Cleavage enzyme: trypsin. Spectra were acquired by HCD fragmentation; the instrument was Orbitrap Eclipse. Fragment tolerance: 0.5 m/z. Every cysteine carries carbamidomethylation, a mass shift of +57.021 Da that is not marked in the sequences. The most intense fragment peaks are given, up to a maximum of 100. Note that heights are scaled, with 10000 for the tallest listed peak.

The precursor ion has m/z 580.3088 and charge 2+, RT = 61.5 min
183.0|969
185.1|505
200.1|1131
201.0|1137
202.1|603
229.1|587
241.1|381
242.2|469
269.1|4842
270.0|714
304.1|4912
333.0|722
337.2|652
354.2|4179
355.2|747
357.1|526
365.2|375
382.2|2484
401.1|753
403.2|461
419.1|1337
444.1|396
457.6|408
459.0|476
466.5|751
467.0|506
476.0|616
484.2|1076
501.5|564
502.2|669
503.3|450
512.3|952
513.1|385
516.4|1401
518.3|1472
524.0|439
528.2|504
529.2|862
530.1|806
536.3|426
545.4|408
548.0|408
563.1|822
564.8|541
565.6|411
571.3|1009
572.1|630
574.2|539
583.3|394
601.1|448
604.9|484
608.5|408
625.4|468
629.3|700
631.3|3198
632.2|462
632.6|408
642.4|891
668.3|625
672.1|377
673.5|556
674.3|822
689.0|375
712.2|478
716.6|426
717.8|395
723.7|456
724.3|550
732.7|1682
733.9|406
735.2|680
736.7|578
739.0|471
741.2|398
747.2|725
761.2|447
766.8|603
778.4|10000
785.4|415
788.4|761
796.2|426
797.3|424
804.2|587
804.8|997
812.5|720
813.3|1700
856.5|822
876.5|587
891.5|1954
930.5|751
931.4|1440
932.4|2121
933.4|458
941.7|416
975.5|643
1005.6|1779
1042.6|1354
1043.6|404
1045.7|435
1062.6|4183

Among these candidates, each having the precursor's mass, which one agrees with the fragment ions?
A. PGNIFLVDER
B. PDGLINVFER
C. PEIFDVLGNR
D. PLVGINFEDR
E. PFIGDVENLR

A, i.e. PGNIFLVDER. b and y ions with a match: 15 for A, 5 for B, 6 for C, 3 for D and 3 for E.

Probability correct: 0.99
Ion assignments:
m/z 304.1: y2
m/z 419.1: y3
m/z 518.3: y4
m/z 631.3: y5
m/z 778.4: y6
m/z 891.5: y7
m/z 1005.6: y8
m/z 1062.6: y9
m/z 269.1: b3
m/z 382.2: b4
m/z 529.2: b5
m/z 642.4: b6
m/z 856.5: b8
m/z 365.2: b4-NH3
m/z 512.3: b5-NH3
m/z 625.4: b6-NH3
m/z 241.1: a3
m/z 354.2: a4
m/z 571.3: parent-H2O^2
m/z 513.1: b5-NH3 iso1
m/z 632.2: y5 iso1